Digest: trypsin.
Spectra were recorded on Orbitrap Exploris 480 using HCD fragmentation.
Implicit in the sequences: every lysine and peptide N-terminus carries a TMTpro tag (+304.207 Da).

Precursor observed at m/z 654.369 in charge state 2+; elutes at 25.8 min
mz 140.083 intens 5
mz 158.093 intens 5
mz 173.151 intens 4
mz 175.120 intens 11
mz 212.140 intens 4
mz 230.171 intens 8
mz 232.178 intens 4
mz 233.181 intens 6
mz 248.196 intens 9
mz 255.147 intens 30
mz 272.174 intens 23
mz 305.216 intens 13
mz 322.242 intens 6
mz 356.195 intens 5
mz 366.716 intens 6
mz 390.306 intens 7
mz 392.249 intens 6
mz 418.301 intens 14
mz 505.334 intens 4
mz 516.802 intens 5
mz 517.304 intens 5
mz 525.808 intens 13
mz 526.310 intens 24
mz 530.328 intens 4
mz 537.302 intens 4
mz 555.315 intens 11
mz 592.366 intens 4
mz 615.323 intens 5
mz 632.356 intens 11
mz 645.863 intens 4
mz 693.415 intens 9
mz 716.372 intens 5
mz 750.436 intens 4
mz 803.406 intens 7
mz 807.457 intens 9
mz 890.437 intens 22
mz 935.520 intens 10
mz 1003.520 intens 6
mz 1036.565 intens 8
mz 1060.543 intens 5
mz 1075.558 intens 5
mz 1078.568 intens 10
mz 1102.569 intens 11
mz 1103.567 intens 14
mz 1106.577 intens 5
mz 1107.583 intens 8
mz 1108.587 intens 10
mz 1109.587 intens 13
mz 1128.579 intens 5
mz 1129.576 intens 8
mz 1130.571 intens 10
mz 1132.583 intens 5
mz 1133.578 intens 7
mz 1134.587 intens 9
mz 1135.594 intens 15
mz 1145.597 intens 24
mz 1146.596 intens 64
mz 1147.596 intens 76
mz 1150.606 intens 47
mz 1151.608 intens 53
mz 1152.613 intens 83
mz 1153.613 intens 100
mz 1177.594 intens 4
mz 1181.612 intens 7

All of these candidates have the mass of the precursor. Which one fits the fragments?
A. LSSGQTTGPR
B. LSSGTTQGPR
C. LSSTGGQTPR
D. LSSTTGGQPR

C
The b and y ions that match come to 9 for A, 10 for B, 14 for C and 11 for D.

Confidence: almost certain
Fragment ions: y1-NH3 (158.09), y1 (175.12), y2-NH3 (255.15), y2 (272.17), intact tag (305.22), y3-NH3 (356.20), a1 (390.31), b1 (418.30), b2 (505.33), b3 (592.37), y6 (615.32), b4 (693.42), y7 (716.37), b5 (750.44), y8 (803.41), b6 (807.46), y9 (890.44), b7 (935.52), b8 (1036.57)